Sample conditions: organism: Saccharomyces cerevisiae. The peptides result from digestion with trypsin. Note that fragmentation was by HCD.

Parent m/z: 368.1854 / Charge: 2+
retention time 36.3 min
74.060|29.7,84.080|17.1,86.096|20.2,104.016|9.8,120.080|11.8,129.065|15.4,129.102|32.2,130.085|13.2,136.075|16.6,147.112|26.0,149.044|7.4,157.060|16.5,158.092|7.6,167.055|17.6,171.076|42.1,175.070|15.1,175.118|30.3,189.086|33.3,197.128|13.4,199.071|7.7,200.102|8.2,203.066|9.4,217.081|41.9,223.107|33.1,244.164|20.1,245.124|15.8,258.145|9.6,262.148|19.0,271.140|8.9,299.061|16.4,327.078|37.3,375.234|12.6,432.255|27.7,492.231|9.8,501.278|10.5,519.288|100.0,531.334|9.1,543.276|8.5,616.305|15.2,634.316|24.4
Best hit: TDSGISR (high, 98%)
Modified residues: none
Chemical formula: C28H50N10O13
Precursor error: +0.5 ppm
Share of listed intensity explained: 52%
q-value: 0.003
Neutral mass: 734.356 Da
Order not shown by the fragments: none
Peak annotations:
74.060|29.7 [a1],84.080|17.1 [none],86.096|20.2 [Imm-L/I],104.016|9.8 [none],120.080|11.8 [none],129.065|15.4 [none],129.102|32.2 [none],130.085|13.2 [none],136.075|16.6 [none],147.112|26.0 [none],149.044|7.4 [none],157.060|16.5 [none],158.092|7.6 [y1-NH3],167.055|17.6 [none],171.076|42.1 [none],175.070|15.1 [int DS-CO],175.118|30.3 [y1],189.086|33.3 [a2],197.128|13.4 [none],199.071|7.7 [b2-H2O],200.102|8.2 [none],203.066|9.4 [int DS],217.081|41.9 [b2],223.107|33.1 [none],244.164|20.1 [none],245.124|15.8 [y2-NH3],258.145|9.6 [int SGI],262.148|19.0 [y2],271.140|8.9 [none],299.061|16.4 [none],327.078|37.3 [none],375.234|12.6 [y3],432.255|27.7 [y4],492.231|9.8 [none],501.278|10.5 [y5-H2O],519.288|100.0 [y5],531.334|9.1 [none],543.276|8.5 [none],616.305|15.2 [y6-H2O],634.316|24.4 [y6]